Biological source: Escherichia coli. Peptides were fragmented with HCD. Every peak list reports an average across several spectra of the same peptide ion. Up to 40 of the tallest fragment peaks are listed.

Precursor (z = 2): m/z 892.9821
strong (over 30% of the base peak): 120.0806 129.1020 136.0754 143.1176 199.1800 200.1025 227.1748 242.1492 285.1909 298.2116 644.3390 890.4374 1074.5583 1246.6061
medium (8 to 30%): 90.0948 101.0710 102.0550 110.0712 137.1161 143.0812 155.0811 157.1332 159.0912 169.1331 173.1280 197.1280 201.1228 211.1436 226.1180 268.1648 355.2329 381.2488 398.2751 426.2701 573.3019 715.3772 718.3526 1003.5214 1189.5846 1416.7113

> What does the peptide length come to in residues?
Number of residues: 17.

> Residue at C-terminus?
Arginine (R).

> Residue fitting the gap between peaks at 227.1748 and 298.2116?
The observed gap, 71.0368, agrees with the residue mass of alanine (A), 71.0371.

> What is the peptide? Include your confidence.
LLAAGIGDALATWFEAR[Label:13C(6)15N(4)] (0.99)

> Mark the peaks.
102.0550 = imm E | 120.0806 = imm F | 143.0812 = int. AA | 159.0912 = imm W | 199.1800 = a2 | 200.1025 = int. AAG | 227.1748 = b2 | 242.1492 = int. AGI | 298.2116 = b3 | 398.2751 = a5 | 426.2701 = b5 | 718.3526 = y5 | 890.4374 = y7 | 1003.5214 = y8 | 1074.5583 = y9 | 1189.5846 = y10 | 1246.6061 = y11 | 1416.7113 = y13

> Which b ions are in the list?
b2, b3 and b5.

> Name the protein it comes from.
Glycerol dehydrogenase (gldA, P0A9S5), residues 164 to 180.